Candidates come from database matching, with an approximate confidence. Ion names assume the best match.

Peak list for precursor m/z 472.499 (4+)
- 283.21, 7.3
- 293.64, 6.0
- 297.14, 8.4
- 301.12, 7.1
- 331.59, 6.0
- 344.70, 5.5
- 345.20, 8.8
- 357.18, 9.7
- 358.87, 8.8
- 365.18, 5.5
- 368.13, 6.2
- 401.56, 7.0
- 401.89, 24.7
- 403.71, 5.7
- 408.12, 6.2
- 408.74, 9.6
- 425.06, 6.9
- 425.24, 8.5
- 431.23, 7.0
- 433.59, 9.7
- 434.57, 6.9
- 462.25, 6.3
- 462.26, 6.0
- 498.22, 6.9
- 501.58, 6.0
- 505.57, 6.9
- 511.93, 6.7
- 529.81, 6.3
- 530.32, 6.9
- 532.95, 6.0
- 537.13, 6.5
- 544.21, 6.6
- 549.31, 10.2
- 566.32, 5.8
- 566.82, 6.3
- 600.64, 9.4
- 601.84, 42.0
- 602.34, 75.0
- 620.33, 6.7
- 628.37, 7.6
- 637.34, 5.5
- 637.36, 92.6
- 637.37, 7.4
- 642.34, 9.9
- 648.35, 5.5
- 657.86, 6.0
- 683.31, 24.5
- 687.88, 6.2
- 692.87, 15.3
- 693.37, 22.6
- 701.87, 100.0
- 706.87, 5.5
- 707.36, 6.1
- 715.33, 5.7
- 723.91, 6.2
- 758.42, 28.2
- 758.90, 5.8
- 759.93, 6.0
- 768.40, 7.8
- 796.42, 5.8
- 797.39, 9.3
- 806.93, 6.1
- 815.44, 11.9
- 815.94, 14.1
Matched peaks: 431.23 [y4], 344.70 [y6^2], 529.81 [y9^2], 601.84 [y11^2], 401.56 [y11^3], 637.36 [y12^2], 425.24 [y12^3], 701.87 [y13^2], 758.42 [y14^2], 815.44 [y15^2], 692.87 [y13-18^2], 693.37 [y13-17^2], 806.93 [y15-17^2], 301.12 [DAN internal]
Peptide: ADANLEAGSLKETRANRA
Estimated probability: 90%
PTMs: none
Elemental formula: C76H131N27O29
Intensity explained: 44%
Cleavages seen: 8 of 17
Source protein: Fibrillin-1 (Fbn1, Q61554)
Protein's organism: Mus musculus

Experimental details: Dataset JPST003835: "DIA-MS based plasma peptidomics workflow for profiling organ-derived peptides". organism=Mus musculus. A protease was not used on the sample before the peptides were measured. Acquired on timsTOF HT.